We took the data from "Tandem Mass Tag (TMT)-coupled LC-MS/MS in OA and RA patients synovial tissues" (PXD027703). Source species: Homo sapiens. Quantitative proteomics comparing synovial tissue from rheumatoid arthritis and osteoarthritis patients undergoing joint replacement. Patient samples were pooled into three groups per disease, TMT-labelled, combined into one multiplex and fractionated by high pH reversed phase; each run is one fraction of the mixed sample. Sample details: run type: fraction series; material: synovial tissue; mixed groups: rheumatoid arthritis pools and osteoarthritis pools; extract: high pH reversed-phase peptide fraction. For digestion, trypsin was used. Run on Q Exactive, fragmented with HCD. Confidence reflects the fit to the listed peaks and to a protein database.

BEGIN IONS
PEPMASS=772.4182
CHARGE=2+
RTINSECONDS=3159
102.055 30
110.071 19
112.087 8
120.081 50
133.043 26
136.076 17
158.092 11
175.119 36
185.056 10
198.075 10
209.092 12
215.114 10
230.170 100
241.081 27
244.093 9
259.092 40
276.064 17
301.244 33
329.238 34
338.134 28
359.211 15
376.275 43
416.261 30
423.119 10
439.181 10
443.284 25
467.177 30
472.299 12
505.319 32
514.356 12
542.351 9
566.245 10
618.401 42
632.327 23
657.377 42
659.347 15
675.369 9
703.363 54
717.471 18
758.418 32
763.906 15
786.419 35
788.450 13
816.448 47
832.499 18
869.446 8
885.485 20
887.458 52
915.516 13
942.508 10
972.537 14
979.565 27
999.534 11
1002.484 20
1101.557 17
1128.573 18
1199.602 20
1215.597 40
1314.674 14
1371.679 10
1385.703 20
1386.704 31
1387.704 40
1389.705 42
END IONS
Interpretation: [TMT6plex]-VNVDEVGGEALGR
Certainty: confident, 99%
Modified residues: a TMT 6/10/11-plex tag on the N-terminus | Molecular formula: C62[13C]4H111N18[15N]O23 | Theoretical neutral mass: 1542.8205 Da | Precursor mass error: +0.9 ppm | Bonds covered: 11 of 12 | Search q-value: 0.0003 | From protein: Hemoglobin subunit beta (HBB, P68871) | Position in protein: 19-31 | Stretches of unproven order: L11-G12
What each peak is: 175.119: y1 | 416.261: y4 | 659.347: y7 | 758.418: y8 | 887.458: y9 | 1002.484: y10 | 1101.557: y11 | 1215.597: y12 | 329.238: b1 | 443.284: b2 | 542.351: b3 | 657.377: b4 | 786.419: b5 | 885.485: b6 | 942.508: b7 | 999.534: b8 | 1128.573: b9 | 1199.602: b10 | 158.092: y1-NH3 | 215.114: y2-NH3 | 869.446: y9-H2O | 301.244: a1 | 514.356: a3 | 763.906: p-NH3^2+ | 244.093: GGE internal | 102.055: imm E | 112.087: imm R-NH3 | 230.170: intact tag